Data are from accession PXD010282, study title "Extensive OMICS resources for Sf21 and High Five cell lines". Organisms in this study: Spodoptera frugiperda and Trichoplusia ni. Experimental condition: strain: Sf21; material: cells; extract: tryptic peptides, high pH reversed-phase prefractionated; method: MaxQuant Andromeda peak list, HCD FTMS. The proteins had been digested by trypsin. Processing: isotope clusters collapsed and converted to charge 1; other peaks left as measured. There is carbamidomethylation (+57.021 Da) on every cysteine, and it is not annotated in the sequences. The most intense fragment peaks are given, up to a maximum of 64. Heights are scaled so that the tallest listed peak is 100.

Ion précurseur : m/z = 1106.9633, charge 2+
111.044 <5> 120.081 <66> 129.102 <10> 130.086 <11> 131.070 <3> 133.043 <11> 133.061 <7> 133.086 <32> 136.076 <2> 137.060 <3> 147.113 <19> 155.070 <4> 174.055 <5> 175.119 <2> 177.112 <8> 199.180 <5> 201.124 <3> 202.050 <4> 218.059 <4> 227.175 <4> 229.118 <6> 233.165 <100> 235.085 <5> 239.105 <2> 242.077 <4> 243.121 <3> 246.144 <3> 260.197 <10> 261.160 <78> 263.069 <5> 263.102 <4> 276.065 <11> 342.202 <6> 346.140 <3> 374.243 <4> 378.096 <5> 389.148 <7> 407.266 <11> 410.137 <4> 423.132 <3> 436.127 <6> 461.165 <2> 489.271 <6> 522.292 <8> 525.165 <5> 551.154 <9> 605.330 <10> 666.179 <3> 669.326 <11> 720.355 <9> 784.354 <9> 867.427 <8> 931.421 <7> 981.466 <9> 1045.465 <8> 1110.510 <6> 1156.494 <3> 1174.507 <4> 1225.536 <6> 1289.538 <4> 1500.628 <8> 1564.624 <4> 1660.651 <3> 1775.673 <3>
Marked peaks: 147.113 y1; 260.197 y2; 407.266 y3; 522.292 y4; 669.326 y5; 784.354 y6; 931.421 y7; 1045.465 y8; 1174.507 y9; 1289.538 y10; 1564.624 y12; 261.160 b2; 374.243 b3; 489.271 b4; 129.102 y1-H2O; 130.086 y1-NH3; 605.330 y5-CH4SO; 720.355 y6-CH4SO; 867.427 y7-CH4SO; 981.466 y8-CH4SO; 1110.510 y9-CH4SO; 1156.494 y9-H2O; 1225.536 y10-CH4SO; 1500.628 y12-CH4SO; 1660.651 y13-CH4SO; 1775.673 y14-CH4SO; 233.165 a2; 199.180 int LL-CO; 201.124 int LD-CO; 218.059 int CG; 227.175 int LL; 229.118 int LD; 263.069 int DM(ox); 263.102 int FD; 276.065 int DC; 342.202 int LLD; 378.096 int DM(ox)D; 389.148 int LDC; 410.137 int FDM(ox); 436.127 int CGW(diox); 525.165 int FDM(ox)D; 551.154 int DCGW(diox); 120.081 Imm-F; 133.043 Imm-C(cam)
Assignment: FLLDCGW(diox)DENFDM(ox)DFIK
Conf.: high, 90%
Close rivals: n/a
Molecular formula: C99H137N21O33S2 | Monoisotopic mass: 2211.9129 Da | Intensity explained: 83% | Bonds covered: 14 of 16 | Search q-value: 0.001 | Precursor neutral mass: 2211.912 Da